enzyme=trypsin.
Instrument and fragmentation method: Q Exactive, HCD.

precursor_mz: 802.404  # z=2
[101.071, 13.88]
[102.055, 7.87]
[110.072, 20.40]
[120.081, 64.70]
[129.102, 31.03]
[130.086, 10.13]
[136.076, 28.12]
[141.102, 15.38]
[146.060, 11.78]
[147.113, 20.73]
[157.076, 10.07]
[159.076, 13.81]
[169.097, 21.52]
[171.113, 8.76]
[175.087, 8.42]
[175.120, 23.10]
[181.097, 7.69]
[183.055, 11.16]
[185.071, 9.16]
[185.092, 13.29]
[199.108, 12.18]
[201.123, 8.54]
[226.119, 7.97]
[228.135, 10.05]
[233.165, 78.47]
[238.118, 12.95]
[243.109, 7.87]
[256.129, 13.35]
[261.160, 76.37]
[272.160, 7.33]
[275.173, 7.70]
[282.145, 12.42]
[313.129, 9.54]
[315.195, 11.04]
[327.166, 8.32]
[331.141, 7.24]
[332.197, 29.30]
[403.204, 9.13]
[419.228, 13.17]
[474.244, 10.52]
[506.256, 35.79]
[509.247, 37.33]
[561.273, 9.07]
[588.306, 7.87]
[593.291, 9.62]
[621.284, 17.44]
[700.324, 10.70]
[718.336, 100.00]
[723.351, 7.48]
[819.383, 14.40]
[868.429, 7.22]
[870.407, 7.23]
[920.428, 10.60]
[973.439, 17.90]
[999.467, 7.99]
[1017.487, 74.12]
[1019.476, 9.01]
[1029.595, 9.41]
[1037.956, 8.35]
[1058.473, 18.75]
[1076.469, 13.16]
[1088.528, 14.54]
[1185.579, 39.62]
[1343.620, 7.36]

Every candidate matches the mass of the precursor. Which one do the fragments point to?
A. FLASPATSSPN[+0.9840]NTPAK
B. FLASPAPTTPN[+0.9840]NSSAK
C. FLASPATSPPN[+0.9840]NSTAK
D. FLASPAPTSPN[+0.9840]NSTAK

FLASPAPTTPN[+0.9840]NSSAK, option B. Matched b and y ions by option: 10 for A, 14 for B, 10 for C and 12 for D.

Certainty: 95%
Peaks accounted for:
imm(F)	120.08
y1-H2O+	129.10
y1-NH3+	130.09
internal-PA-CO	141.10
y1+	147.11
internal-AS	159.08
internal-PA	169.10
internal-PT-CO	171.11
internal-PT-H2O	181.10
internal-SP	185.09
internal-PT	199.11
y2-NH3+	201.12
a2+	233.17
internal-ASP-H2O	238.12
internal-ASP	256.13
b2+	261.16
internal-LAS	272.16
internal-ASPA	327.17
b3+	332.20
b4+	419.23
y5+	506.26
y10++	509.25
y12++	593.29
y6+	621.28
y7-H2O+	700.32
y7+	718.34
y8+	819.38
y9+	920.43
y10-H2O+	999.47
y10+	1017.49
y11+	1088.53
y12+	1185.58